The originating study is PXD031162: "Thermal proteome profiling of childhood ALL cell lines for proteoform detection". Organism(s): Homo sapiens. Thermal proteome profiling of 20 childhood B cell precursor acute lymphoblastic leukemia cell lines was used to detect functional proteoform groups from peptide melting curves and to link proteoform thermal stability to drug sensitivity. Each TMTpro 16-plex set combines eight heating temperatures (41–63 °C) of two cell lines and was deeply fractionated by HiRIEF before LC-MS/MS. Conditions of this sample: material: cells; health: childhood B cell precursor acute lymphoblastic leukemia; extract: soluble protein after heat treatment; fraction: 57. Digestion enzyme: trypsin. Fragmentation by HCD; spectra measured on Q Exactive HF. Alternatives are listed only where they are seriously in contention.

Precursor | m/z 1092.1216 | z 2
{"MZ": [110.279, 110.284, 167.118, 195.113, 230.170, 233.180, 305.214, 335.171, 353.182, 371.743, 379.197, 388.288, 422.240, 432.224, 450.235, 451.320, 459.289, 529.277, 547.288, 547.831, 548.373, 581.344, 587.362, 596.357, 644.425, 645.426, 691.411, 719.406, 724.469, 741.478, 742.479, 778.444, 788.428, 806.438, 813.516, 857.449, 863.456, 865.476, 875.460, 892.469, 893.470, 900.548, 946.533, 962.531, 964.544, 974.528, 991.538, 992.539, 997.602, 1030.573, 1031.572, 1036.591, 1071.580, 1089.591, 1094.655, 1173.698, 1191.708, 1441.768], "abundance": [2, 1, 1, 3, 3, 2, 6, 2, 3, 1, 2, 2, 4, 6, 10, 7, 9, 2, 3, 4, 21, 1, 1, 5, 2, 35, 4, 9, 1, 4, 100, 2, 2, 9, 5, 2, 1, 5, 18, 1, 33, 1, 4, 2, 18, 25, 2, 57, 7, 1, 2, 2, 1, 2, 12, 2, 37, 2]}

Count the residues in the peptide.
Peptide length = 16 residues.

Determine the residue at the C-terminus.
Lysine, K.

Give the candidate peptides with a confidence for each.
(tmtpro)-PGPYSSVPPPSAPPPK(tmtpro)
Probability: 99%
Other candidates: none in contention

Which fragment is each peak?
451.32 y1, 548.37 y2, 645.43 y3, 742.48 y4, 813.52 y5, 900.55 y6, 997.60 y7, 1094.66 y8, 547.83 y8++, 1191.71 y9, 596.36 y9++, 459.29 b2, 719.41 b4, 806.44 b5, 893.47 b6, 992.54 b7, 1089.59 b8, 1441.77 b12, 724.47 y4-H2O, 1173.70 y9-H2O, 788.43 b5-H2O, 875.46 b6-H2O, 974.53 b7-H2O, 1071.58 b8-H2O, 691.41 a4, 778.44 a5, 865.48 a6, 964.54 a7, 167.12 internal PP-CO, 195.11 internal PP, 353.18 internal PPSA, 379.20 internal PPPS, 450.24 internal PPPSA, 547.29 internal PPPSAP, 305.21 tag ion

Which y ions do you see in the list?
y1, y2, y3, y4, y5, y6, y7, y8 and y9.

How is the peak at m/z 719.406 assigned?
The m/z 719.406 peak is b4, meaning the first 4 residues (PGPY), charge 1+.